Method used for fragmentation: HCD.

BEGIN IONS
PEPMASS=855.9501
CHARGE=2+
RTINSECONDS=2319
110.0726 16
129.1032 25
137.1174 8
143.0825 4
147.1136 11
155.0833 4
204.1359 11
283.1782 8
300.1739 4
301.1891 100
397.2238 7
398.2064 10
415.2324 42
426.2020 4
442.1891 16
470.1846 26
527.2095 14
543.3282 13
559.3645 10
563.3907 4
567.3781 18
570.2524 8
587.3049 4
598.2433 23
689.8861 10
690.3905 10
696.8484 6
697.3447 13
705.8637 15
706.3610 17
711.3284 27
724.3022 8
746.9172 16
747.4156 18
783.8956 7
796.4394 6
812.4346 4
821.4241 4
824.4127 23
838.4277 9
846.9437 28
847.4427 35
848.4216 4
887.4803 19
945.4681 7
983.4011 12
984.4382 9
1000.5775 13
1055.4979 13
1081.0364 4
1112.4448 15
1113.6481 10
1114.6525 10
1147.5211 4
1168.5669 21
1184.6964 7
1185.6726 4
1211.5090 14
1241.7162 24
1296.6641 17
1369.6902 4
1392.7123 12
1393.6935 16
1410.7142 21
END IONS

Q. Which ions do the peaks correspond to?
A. 147.1136 y1 | 204.1359 y2 | 301.1891 y3 | 415.2324 y4 | 543.3282 y5 | 887.4803 y8 | 1000.5775 y9 | 1113.6481 y10 | 1184.6964 y11 | 1241.7162 y12 | 689.8861 y13++ | 746.9172 y15++ | 812.4346 y16++ | 470.1846 b5 | 527.2095 b6 | 598.2433 b7 | 711.3284 b8 | 824.4127 b9 | 984.4382 b10 | 1055.4979 b11 | 1168.5669 b12 | 1296.6641 b13 | 1410.7142 b14 | 705.8637 b14++ | 129.1032 y1-H2O | 283.1782 y3-H2O | 397.2238 y4-H2O | 398.2064 y4-NH3 | 1392.7123 b14-H2O | 1393.6935 b14-NH3 | 696.8484 b14-H2O++ | 697.3447 b14-NH3++ | 442.1891 a5 | 570.2524 a7 | 846.9437 precursor-H2O++ | 847.4427 precursor-NH3++ | 155.0833 int(PG) | 110.0726 Imm-H | 690.3905 y13++ isotope | 706.3610 b14++ isotope | 747.4156 y15++ isotope | 1114.6525 y10 isotope

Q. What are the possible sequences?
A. SMGGHGALIC[+57.0215]ALKNPGK, 0.99

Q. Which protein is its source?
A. S-formylglutathione hydrolase (ESD, P10768), residues 149 to 165.

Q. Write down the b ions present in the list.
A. b5, b6, b7, b8, b9, b10, b11, b12, b13 and b14.